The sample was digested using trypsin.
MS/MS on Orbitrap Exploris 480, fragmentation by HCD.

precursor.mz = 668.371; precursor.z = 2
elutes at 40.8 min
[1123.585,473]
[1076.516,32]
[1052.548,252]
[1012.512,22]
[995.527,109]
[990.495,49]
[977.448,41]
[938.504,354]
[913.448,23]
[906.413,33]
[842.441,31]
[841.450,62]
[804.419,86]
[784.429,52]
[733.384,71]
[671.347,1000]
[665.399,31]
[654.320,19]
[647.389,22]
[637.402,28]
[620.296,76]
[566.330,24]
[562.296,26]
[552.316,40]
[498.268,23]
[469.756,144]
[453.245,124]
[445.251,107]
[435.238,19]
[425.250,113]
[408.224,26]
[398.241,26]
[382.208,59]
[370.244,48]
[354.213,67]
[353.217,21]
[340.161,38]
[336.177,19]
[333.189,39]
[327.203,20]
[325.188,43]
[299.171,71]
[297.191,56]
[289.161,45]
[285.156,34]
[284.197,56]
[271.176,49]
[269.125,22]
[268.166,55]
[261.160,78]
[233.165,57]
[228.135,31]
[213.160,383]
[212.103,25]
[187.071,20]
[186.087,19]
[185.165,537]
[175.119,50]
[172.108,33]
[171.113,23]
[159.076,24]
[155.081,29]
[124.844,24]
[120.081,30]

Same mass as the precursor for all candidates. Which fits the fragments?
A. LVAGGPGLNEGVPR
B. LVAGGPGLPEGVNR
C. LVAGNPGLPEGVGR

LVAGGPGLPEGVNR, labeled B. A count of matched b and y ions gives 16 for A, 18 for B and 10 for C.

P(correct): 99%
What each peak is: 155.081 (GP internal), 171.113 (VA internal), 175.119 (y1), 185.165 (a2), 186.087 (AGG internal), 212.103 (GGP internal), 213.160 (b2), 228.135 (VAG internal), 268.166 (PGL internal), 269.125 (GGPG internal), 284.197 (b3), 285.156 (VAGG internal), 289.161 (y2), 325.188 (GPGL internal), 370.244 (a5), 398.241 (b5), 445.251 (y4), 469.756 (y9^2), 498.268 (y10^2), 552.316 (b7), 562.296 (y12^2), 637.402 (a8), 647.389 (b8-H2O), 654.320 (y6-NH3), 665.399 (b8), 671.347 (y6), 784.429 (y7), 841.450 (y8), 938.504 (y9), 995.527 (y10), 1052.548 (y11), 1123.585 (y12)
Likely also present: GEGTWAIATDGTR (2+, m/z 667.82): 187.071 (b2), 333.189 (y3), 620.296 (y6), 733.384 (y7), 804.419 (y8), 990.495 (y9)